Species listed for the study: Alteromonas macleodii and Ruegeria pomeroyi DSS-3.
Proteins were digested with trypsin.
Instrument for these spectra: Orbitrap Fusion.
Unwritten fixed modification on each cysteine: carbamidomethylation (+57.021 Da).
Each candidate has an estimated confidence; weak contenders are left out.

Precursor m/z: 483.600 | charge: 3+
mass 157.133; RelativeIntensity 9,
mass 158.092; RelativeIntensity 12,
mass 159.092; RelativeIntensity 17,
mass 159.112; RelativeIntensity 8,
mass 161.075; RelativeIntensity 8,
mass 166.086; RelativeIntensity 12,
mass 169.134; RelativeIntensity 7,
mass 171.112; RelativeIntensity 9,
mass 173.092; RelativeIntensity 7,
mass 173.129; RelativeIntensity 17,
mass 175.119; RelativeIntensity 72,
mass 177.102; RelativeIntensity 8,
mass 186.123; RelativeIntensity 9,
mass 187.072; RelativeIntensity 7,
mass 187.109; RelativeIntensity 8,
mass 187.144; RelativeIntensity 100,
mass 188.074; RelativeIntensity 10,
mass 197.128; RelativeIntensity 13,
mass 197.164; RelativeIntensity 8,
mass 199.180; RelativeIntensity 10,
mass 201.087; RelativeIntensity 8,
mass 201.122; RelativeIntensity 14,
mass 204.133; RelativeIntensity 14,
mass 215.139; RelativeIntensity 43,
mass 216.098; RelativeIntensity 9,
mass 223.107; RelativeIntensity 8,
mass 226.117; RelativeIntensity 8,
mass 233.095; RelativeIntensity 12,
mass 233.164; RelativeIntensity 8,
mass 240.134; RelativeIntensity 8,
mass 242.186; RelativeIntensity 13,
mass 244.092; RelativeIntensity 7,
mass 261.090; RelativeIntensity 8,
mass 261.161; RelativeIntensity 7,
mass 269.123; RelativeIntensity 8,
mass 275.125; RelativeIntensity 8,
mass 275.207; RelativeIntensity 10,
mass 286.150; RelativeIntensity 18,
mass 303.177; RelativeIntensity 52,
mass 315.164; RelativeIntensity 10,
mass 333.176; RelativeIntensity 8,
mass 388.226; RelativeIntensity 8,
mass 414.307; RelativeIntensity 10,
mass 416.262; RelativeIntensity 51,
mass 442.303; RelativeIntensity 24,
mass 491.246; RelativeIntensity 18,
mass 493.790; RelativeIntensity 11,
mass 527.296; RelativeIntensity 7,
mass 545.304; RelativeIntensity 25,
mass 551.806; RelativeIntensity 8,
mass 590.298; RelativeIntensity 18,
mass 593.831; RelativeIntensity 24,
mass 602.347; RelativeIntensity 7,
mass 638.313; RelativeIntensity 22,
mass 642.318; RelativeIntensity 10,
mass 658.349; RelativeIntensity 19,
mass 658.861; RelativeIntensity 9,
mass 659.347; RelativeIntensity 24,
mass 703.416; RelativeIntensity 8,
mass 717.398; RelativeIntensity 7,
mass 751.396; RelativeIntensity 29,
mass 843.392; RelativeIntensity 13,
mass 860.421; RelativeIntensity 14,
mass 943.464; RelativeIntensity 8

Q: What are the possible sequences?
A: KLSIFGGSNEIQR
Chance of being right: 0.99
Alternative assignments: none

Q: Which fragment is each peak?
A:
m/z 175.119: y1
m/z 303.177: y2
m/z 416.262: y3
m/z 545.304: y4
m/z 659.347: y5
m/z 442.303: b4
m/z 286.150: y2-NH3
m/z 860.421: y8
m/z 843.392: y8-NH3
m/z 242.186: b2
m/z 158.092: y1-NH3
m/z 414.307: a4
m/z 642.318: y5-NH3
m/z 703.416: b7
m/z 527.296: y4-H2O

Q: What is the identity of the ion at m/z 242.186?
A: The peak at m/z 242.186 is the ion b2, which here means the first 2 residues (KL), charge 1+.